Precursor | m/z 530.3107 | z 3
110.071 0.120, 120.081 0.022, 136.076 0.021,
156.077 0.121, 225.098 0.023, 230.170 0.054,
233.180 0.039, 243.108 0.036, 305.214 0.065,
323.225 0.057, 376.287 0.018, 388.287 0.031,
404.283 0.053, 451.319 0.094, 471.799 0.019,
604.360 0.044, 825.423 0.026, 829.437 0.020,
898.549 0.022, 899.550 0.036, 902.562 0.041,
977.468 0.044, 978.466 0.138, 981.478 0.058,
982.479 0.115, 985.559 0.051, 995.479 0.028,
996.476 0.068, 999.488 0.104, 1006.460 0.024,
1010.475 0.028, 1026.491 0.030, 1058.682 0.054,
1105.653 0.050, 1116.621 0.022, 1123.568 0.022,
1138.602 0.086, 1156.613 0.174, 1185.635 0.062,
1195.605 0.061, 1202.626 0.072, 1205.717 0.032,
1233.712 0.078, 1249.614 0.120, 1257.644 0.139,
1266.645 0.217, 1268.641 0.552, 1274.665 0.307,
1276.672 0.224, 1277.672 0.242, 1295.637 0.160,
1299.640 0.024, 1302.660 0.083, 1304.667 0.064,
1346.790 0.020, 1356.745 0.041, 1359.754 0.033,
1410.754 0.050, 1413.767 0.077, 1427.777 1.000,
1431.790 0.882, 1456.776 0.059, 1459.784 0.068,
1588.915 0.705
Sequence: unassigned

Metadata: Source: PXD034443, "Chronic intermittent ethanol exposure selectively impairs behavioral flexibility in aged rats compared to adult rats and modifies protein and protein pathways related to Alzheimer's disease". Organism of origin: Rattus norvegicus. Recorded for this sample: material: hippocampus; time: aged (70 weeks old at start); tmt mix: ethanol gavage and water gavage rats; fraction: 23. Digestion: trypsin. Measured on Q Exactive HF.